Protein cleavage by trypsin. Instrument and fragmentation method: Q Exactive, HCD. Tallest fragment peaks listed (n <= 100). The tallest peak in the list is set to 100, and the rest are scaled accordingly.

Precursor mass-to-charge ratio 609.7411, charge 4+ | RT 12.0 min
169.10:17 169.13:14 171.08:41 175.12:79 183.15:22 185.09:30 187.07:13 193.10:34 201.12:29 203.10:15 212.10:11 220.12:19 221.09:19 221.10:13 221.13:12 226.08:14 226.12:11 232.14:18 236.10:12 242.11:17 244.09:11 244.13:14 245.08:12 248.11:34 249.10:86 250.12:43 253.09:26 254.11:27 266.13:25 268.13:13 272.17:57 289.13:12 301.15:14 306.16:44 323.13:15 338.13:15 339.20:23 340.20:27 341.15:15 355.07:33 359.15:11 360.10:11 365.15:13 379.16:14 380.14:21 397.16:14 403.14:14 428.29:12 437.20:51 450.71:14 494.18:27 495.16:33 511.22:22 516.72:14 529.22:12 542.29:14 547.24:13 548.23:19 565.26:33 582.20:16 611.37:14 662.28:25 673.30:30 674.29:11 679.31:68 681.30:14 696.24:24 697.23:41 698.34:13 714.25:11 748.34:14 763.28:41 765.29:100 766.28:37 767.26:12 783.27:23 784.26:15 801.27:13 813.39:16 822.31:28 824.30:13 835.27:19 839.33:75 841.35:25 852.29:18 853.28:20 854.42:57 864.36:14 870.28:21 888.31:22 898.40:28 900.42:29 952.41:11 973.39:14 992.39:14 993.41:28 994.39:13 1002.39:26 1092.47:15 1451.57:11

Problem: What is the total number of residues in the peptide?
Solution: It has 21 residues.

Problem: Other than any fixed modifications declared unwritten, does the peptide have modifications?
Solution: Yes. Modification entry: carbamidomethylation on C16.

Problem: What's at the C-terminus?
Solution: Arginine, symbol R.

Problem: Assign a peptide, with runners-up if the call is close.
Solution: QHMDSDSSPSSSSTYC[+57.0215]NQMMR [99%]

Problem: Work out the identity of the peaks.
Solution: 175.12 is y1; 248.11 is b2-H2O; 249.10 is b2-NH3; 266.13 is b2; 289.13 is y2-NH3; 306.16 is y2; 359.15 is int. SSPS; 379.16 is b3-H2O; 380.14 is b3-NH3; 397.16 is b3; 403.14 is int. C[+57.0215]NQ; 437.20 is y3; 494.18 is b4-H2O; 495.16 is b4-NH3; 547.24 is y4-H2O; 548.23 is y4-NH3; 565.26 is y4; 582.20 is b5-NH3; 662.28 is y5-NH3; 679.31 is y5; 696.24 is b6-H2O; 697.23 is b6-NH3; 714.25 is b6; 783.27 is b7-H2O; 784.26 is b7-NH3; 801.27 is b7; 822.31 is y6-NH3; 839.33 is y6; 888.31 is b8; 1002.39 is y7; 1451.57 is y12

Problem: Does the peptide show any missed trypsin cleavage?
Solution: None.

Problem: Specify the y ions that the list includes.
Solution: y1, y2, y3, y4, y5, y6, y7 and y12.